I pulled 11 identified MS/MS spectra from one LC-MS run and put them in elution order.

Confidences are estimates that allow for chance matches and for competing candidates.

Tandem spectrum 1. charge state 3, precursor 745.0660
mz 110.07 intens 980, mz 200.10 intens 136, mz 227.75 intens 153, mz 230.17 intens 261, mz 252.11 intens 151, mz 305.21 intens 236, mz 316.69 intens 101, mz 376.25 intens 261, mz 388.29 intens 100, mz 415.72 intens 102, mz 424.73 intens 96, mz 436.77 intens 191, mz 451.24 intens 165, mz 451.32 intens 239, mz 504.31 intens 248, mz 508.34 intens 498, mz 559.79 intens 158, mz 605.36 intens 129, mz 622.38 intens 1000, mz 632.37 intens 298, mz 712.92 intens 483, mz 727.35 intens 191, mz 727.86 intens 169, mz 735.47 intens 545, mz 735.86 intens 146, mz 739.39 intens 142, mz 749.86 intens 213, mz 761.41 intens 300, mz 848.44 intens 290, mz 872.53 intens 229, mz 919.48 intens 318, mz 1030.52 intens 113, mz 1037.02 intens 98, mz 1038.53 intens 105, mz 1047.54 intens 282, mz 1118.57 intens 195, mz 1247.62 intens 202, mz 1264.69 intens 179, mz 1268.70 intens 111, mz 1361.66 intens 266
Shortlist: {"[TMTpro]-AQQESAQAENHLNGK[TMTpro]": "99%"}
Fragment ions:
451.32 y1
508.34 y2
622.38 y3
735.47 y4
872.53 y5
436.77 y5^2
376.25 b1
504.31 b2
632.37 b3
761.41 b4
848.44 b5
919.48 b6
1047.54 b7
1118.57 b8
1247.62 b9
1361.66 b10
749.86 b11^2
605.36 y3-NH3
1030.52 b7-NH3
739.39 precursor-NH3^3
200.10 internal-AQ
252.11 internal-NH
110.07 imm(H)
305.21 tag ion

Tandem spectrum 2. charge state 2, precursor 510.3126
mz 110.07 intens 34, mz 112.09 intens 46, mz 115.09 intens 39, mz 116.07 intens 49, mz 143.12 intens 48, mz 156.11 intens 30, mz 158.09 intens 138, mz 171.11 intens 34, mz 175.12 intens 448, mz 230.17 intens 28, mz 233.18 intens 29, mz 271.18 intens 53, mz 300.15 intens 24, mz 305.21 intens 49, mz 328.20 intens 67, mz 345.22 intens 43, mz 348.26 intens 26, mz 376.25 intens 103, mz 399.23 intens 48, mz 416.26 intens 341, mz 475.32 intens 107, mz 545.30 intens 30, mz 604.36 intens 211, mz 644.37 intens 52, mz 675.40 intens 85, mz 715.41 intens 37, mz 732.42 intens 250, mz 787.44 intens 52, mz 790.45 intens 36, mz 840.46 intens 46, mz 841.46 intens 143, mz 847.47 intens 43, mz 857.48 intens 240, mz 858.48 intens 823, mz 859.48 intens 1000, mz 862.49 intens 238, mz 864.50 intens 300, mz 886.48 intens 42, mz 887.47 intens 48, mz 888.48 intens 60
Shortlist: {"[TMTpro]-AVEAGLR": "99%"}
Fragment ions:
175.12 y1
345.22 y3
416.26 y4
545.30 y5
644.37 y6
376.25 b1
475.32 b2
604.36 b3
675.40 b4
732.42 b5
158.09 y1-NH3
271.18 y2-NH3
328.20 y3-NH3
399.23 y4-NH3
348.26 a1
300.15 internal-VEA
112.09 imm(R-NH3)
305.21 tag ion

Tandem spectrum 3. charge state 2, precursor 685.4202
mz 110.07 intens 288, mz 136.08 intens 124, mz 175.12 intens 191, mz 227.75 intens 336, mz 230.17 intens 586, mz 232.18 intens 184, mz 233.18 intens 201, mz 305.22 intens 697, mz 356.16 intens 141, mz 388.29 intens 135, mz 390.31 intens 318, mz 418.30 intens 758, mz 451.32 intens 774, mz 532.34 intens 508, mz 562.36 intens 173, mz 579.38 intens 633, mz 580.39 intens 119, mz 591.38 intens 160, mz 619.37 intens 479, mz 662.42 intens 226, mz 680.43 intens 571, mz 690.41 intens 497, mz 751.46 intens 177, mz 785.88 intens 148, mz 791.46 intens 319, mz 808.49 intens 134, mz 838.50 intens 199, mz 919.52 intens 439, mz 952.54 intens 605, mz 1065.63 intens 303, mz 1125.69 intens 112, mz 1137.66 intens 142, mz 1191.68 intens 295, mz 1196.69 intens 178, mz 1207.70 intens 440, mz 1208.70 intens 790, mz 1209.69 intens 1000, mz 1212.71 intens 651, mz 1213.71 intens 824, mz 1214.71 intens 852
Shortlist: {"[TMTpro]-LNSATQK[TMTpro]": "99%"}
Fragment ions:
451.32 y1
579.38 y2
680.43 y3
751.46 y4
838.50 y5
952.54 y6
418.30 b1
532.34 b2
619.37 b3
690.41 b4
791.46 b5
919.52 b6
562.36 y2-NH3
662.42 y3-H2O
390.31 a1
591.38 a3
305.22 tag ion

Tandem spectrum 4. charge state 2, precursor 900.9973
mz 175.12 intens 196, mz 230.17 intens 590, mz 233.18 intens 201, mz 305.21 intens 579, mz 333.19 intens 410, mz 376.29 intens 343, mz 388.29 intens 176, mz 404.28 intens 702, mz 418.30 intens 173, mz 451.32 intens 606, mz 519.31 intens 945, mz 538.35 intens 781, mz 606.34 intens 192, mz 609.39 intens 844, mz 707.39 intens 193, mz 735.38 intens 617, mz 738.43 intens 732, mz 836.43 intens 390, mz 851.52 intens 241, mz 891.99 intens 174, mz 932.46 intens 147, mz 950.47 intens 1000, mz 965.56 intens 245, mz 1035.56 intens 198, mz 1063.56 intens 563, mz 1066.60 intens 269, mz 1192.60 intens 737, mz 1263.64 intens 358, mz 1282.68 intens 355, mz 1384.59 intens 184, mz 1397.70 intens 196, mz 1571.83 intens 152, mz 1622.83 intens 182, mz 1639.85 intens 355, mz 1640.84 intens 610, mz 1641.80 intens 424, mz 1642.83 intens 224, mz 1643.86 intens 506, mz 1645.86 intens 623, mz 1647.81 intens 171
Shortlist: {"[TMTpro]-VDSETNIEASK[TMTpro]": "99%"}
Fragment ions:
451.32 y1
538.35 y2
609.39 y3
738.43 y4
851.52 y5
965.56 y6
1066.60 y7
1282.68 y9
1397.70 y10
404.28 b1
519.31 b2
606.34 b3
735.38 b4
836.43 b5
950.47 b6
1063.56 b7
1192.60 b8
1263.64 b9
932.46 b6-H2O
376.29 a1
707.39 a4
1035.56 a7
891.99 precursor-H2O^2
305.21 tag ion

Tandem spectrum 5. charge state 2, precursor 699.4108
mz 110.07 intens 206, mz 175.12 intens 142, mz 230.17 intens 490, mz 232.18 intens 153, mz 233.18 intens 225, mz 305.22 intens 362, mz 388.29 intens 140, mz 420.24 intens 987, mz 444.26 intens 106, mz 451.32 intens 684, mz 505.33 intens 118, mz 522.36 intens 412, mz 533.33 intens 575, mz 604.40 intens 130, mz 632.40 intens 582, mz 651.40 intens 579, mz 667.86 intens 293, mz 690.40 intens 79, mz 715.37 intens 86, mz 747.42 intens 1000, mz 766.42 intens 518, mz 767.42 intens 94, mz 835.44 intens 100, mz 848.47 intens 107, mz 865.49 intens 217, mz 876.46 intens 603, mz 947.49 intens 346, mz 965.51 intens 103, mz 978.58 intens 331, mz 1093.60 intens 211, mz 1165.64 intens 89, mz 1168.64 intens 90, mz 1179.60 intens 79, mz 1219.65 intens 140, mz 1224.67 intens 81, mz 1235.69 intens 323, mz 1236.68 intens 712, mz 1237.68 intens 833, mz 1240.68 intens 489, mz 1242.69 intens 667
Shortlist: {"[TMTpro]-DLVDEAK[TMTpro]": "99%"}
Fragment ions:
451.32 y1
522.36 y2
651.40 y3
766.42 y4
865.49 y5
978.58 y6
420.24 b1
533.33 b2
632.40 b3
747.42 b4
876.46 b5
947.49 b6
848.47 y5-NH3
505.33 a2
604.40 a3
690.40 precursor-H2O^2
305.22 tag ion

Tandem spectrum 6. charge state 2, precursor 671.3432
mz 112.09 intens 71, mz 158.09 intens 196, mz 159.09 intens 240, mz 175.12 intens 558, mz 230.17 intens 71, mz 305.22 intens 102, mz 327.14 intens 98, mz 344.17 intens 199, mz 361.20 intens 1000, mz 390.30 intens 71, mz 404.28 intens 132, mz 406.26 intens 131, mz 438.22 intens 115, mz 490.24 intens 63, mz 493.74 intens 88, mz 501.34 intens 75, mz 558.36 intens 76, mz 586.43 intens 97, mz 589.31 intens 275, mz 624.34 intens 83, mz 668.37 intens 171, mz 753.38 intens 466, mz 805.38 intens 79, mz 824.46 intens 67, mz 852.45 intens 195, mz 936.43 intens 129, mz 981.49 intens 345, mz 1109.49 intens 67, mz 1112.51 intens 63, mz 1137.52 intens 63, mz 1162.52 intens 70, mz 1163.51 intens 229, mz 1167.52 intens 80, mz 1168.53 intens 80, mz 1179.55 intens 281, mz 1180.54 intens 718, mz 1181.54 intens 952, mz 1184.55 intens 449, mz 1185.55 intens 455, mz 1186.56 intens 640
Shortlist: {"[TMTpro]-TVTDMEWR": "95%"}
Fragment ions:
175.12 y1
361.20 y2
490.24 y3
936.43 y7
406.26 b1
852.45 b5
981.49 b6
158.09 y1-NH3
344.17 y2-NH3
112.09 imm(R-NH3)
159.09 imm(W)
305.22 tag ion

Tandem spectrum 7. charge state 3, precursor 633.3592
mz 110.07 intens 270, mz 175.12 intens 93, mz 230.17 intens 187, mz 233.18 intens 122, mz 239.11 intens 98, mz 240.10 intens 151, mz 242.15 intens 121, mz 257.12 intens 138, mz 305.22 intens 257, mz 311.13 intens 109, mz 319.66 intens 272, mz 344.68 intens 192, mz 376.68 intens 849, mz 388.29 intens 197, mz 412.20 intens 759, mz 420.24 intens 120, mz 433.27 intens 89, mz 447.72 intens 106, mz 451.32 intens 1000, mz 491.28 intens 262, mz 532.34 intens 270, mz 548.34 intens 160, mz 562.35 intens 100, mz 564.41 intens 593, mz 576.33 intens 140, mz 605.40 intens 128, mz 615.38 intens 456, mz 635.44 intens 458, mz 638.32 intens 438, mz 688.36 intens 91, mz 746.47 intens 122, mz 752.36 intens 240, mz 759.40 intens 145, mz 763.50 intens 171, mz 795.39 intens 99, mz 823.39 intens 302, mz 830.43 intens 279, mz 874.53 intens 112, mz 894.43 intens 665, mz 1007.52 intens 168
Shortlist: {"[TMTpro]-DAM[Oxidation]NAAIQQAIK[TMTpro]": "99%"}
Fragment ions:
451.32 y1
564.41 y2
635.44 y3
763.50 y4
420.24 b1
491.28 b2
638.32 b3
752.36 b4
823.39 b5
894.43 b6
1007.52 b7
746.47 y4-NH3
874.53 y5-NH3
688.36 b4-CH4SO
759.40 b5-CH4SO
830.43 b6-CH4SO
795.39 a5
242.15 internal-IQ
257.12 internal-QQ
305.22 tag ion

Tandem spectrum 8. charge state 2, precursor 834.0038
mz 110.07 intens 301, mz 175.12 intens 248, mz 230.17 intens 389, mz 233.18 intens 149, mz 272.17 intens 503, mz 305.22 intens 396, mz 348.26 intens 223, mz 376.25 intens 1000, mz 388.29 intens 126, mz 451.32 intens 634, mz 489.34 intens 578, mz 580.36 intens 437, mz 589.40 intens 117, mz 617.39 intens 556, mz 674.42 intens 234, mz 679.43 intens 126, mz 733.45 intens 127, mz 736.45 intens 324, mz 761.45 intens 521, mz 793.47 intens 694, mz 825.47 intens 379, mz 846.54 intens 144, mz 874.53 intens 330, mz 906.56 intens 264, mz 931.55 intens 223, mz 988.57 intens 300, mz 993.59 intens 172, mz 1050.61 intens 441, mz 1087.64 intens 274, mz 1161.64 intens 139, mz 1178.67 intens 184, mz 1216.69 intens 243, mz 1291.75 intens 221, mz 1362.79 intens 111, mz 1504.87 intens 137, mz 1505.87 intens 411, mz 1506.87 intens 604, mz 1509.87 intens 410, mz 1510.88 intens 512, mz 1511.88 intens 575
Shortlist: {"[TMTpro]-ALQGSLGGVEK[TMTpro]": "99%"}
Fragment ions:
451.32 y1
580.36 y2
679.43 y3
736.45 y4
793.47 y5
906.56 y6
993.59 y7
1050.61 y8
1178.67 y9
1291.75 y10
376.25 b1
489.34 b2
617.39 b3
674.42 b4
761.45 b5
874.53 b6
931.55 b7
988.57 b8
1087.64 b9
1216.69 b10
1161.64 y9-NH3
348.26 a1
589.40 a3
733.45 a5
846.54 a6
305.22 tag ion

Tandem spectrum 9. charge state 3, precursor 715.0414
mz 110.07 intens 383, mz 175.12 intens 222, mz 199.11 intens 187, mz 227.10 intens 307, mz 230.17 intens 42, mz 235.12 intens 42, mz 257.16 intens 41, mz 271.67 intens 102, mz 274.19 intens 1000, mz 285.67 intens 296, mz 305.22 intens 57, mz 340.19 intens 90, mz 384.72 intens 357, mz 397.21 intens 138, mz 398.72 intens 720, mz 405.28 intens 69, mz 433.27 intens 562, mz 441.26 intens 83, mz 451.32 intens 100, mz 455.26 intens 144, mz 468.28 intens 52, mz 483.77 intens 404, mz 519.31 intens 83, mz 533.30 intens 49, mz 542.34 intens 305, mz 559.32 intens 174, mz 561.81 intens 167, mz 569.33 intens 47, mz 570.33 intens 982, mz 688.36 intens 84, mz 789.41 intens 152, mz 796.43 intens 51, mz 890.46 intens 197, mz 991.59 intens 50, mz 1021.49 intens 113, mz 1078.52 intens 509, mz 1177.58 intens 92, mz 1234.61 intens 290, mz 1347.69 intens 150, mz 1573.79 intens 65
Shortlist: {"[TMTpro]-QHPELGVGMTTEGIDVR": "99%"}
Fragment ions:
175.12 y1
274.19 y2
559.32 y5
688.36 y6
789.41 y7
890.46 y8
1021.49 y9
1078.52 y10
1177.58 y11
1234.61 y12
1347.69 y13
1573.79 y15
433.27 b1
570.33 b2
285.67 b2^2
796.43 b4
398.72 b4^2
455.26 b5^2
483.77 b6^2
533.30 b7^2
561.81 b8^2
257.16 y2-NH3
405.28 a1
542.34 a2
199.11 internal-PE-CO
227.10 internal-PE
235.12 internal-HP
340.19 internal-PEL
397.21 internal-PELG
110.07 imm(H)
305.22 tag ion

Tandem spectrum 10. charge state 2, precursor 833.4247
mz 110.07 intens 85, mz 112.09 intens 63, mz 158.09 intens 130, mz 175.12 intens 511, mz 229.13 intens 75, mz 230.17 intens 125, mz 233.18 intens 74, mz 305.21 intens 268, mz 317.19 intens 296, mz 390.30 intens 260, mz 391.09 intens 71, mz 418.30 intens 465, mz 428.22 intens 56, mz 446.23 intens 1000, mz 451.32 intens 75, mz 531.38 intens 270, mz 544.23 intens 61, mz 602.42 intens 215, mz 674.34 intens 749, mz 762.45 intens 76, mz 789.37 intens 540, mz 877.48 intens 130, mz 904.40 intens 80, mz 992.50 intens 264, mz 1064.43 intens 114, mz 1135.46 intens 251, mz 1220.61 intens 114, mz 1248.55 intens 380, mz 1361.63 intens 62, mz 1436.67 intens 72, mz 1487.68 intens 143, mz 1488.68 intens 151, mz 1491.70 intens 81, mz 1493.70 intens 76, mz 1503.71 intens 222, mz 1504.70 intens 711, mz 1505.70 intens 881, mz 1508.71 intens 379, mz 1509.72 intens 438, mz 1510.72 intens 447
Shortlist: {"[TMTpro]-ILAC[Carbamidomethyl]DDLDEAAR": "99%"}
Fragment ions:
175.12 y1
317.19 y3
446.23 y4
674.34 y6
789.37 y7
904.40 y8
1064.43 y9
1135.46 y10
1248.55 y11
418.30 b1
531.38 b2
602.42 b3
762.45 b4
877.48 b5
992.50 b6
1220.61 b8
158.09 y1-NH3
229.13 y2-NH3
428.22 y4-H2O
544.23 y5-NH3
390.30 a1
391.09 internal-C[Carbamidomethyl]DD
112.09 imm(R-NH3)
305.21 tag ion

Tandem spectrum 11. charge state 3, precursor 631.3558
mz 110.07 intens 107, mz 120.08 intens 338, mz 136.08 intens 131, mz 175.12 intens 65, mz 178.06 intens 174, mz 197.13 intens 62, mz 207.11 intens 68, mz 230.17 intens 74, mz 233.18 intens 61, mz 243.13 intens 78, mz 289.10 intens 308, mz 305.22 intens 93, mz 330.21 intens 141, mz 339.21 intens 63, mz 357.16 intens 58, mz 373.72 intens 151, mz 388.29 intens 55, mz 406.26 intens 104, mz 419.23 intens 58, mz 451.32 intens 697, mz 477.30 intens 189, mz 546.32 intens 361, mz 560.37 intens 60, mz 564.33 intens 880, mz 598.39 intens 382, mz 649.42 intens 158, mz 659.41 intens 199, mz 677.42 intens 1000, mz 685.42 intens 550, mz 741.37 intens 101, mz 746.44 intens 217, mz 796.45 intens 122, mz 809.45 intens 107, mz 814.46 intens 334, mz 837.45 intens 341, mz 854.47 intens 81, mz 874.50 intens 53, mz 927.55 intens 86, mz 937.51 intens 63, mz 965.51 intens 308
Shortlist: {"[TMTpro]-TASLC[Carbamidomethyl]QLESFK[TMTpro]": "99%"}
Fragment ions:
451.32 y1
598.39 y2
685.42 y3
814.46 y4
927.55 y5
406.26 b1
477.30 b2
564.33 b3
677.42 b4
837.45 b5
965.51 b6
796.45 y4-H2O
546.32 b3-H2O
659.41 b4-H2O
649.42 a4
809.45 a5
937.51 a6
243.13 internal-LE
289.10 internal-C[Carbamidomethyl]Q
120.08 imm(F)
305.22 tag ion

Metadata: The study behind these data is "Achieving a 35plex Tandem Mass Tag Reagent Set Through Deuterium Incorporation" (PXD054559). The sample was obtained from Homo sapiens. The study extends TMTpro isobaric tagging to a 35-plex set by adding deuterium-containing reporter variants, normalising non-deuterated and deuterated channels as separate sub-plexes joined by a bridge channel. The approach was applied to compare protein expression between human cell lines and to a cysteine chemoproteomics experiment for compounds binding Pin1 cysteine-113. Conditions of this sample: material: cells. Digest: trypsin. The spectra were recorded with HCD fragmentation.